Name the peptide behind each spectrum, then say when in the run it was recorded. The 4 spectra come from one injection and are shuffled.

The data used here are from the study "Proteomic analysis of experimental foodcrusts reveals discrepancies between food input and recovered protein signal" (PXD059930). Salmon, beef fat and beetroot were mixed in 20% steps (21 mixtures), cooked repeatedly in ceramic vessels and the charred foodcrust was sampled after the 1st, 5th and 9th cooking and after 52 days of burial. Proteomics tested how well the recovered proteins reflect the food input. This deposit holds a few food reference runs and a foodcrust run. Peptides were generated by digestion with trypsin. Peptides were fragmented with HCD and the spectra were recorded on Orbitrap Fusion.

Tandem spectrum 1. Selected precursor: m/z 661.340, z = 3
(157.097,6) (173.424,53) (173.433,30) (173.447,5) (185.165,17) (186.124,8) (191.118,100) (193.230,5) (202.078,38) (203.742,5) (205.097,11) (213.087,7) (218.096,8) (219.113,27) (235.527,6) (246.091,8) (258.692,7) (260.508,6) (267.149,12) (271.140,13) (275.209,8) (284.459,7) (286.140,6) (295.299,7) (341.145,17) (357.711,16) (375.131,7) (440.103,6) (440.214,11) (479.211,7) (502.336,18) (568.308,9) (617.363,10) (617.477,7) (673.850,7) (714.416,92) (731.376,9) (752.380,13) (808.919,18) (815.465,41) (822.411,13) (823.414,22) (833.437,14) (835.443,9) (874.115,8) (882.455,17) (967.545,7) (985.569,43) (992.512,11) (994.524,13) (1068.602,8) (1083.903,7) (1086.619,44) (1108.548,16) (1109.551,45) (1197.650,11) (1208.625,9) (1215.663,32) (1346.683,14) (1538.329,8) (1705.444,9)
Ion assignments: 275.209 (y2) | 502.336 (y4) | 617.363 (y5) | 714.416 (y6) | 357.711 (y6++) | 815.465 (y7) | 985.569 (y9) | 1086.619 (y10) | 1215.663 (y11) | 673.850 (y12++) | 808.919 (y15++) | 882.455 (y16++) | 219.113 (b2) | 1068.602 (y10-H2O) | 1197.650 (y11-H2O) | 191.118 (a2) | 157.097 (internal GV) | 205.097 (internal FG) | 213.087 (internal PD) | 218.096 (internal NM-CO) | 246.091 (internal NM) | 271.140 (internal GVN) | 341.145 (internal PDQ) | 375.131 (internal NME) | 440.214 (internal PDQV) | 568.308 (internal PDQVK)
Possible sequences: {"AFFGVNMETGLTPDQVKK": "very strong, 99%"}
RT (min): 39.0

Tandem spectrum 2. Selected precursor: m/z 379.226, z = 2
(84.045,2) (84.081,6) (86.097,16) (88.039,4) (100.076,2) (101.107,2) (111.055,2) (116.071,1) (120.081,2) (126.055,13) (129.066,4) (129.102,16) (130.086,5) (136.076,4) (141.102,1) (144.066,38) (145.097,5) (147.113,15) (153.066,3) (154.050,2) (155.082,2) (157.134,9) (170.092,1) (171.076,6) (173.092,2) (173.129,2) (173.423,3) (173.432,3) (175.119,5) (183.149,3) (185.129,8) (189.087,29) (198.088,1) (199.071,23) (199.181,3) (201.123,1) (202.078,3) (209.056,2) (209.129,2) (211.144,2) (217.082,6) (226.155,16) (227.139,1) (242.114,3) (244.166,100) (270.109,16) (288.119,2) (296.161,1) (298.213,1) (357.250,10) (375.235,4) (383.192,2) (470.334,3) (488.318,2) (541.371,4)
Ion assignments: 147.113 (y1) | 244.166 (y2) | 357.250 (y3) | 470.334 (y4) | 541.371 (y5) | 217.082 (b2) | 288.119 (b3) | 129.102 (y1-H2O) | 130.086 (y1-NH3) | 226.155 (y2-H2O) | 227.139 (y2-NH3) | 199.071 (b2-H2O) | 270.109 (b3-H2O) | 383.192 (b4-H2O) | 189.087 (a2) | 157.134 (internal AI-CO) | 183.149 (internal IP-CO) | 185.129 (internal AI) | 211.144 (internal IP) | 298.213 (internal AII) | 84.045 (Imm-E-H2O) | 84.081 (Imm-K-NH3) | 86.097 (Imm-L/I) | 101.107 (Imm-K)
Possible sequences: {"SEAIIPK": "very strong, 98%"}
RT (min): 30.2

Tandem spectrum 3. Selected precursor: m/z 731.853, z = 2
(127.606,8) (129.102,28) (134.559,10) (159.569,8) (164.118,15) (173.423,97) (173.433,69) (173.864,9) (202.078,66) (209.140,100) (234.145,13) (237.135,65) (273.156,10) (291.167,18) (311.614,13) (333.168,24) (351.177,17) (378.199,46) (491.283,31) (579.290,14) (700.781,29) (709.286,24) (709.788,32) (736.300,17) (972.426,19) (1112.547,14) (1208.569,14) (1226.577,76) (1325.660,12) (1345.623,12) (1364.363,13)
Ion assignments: 234.145 (y2) | 291.167 (y3) | 378.199 (y4) | 491.283 (y5) | 1226.577 (y11) | 237.135 (b2) | 351.177 (b3) | 579.290 (b5) | 972.426 (b8) | 129.102 (y1-H2O) | 273.156 (y3-H2O) | 1208.569 (y11-H2O) | 333.168 (b3-H2O) | 209.140 (a2)
Possible sequences: {"HVNLDMFDISGSK": "very strong, 99%"}
RT (min): 37.3

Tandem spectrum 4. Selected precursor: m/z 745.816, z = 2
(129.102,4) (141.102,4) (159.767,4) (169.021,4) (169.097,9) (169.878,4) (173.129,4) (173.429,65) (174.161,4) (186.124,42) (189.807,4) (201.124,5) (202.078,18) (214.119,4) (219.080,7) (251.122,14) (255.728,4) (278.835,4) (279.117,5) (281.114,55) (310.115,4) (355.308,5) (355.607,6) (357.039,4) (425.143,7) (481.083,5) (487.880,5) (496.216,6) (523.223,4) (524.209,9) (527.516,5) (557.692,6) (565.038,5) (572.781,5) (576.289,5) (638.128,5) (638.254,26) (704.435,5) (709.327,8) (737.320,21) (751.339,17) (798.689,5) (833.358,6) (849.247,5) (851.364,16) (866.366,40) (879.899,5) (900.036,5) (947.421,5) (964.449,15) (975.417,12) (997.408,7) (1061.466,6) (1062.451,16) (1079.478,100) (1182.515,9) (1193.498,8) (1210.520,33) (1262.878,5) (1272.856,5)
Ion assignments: 281.114 (y2) | 214.119 (b2) | 638.254 (b6) | 737.320 (b7) | 851.364 (b8) | 964.449 (b9) | 1079.478 (b10) | 1210.520 (b11) | 833.358 (b8-H2O) | 947.421 (b9-NH3) | 1061.466 (b10-H2O) | 1062.451 (b10-NH3) | 1193.498 (b11-NH3) | 186.124 (a2) | 709.327 (a7) | 1182.515 (a11) | 251.122 (internal MF-CO) | 279.117 (internal MF) | 310.115 (internal GDH) | 425.143 (internal DGDH)
Possible sequences: {"NVDGDHVNLDMFD": "very strong, 98%"}
RT (min): 41.4